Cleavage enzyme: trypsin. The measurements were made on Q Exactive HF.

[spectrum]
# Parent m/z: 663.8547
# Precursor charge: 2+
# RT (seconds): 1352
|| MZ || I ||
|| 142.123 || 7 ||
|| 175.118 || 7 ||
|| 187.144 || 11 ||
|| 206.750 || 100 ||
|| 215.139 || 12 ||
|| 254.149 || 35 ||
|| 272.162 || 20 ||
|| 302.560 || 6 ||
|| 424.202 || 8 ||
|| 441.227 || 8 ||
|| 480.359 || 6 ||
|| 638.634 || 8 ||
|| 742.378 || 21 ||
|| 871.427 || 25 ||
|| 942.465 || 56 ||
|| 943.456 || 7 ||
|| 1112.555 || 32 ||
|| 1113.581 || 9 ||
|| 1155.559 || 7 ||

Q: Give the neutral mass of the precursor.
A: Neutral mass: 1325.695 Da; formula: (m/z − 1.00728) × 2.

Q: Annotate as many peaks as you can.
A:
175.12,y1 +R
441.23,y3 +HE
742.38,y6 +STI
871.43,y7 +E
942.47,y8 +A
1112.56,y10 +GL
215.14,b2 +IT
272.16,b3 +G
254.15,b3-18
187.14,a2

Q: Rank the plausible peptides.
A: ITGLAESTIHER [0.99]

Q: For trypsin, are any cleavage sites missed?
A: None.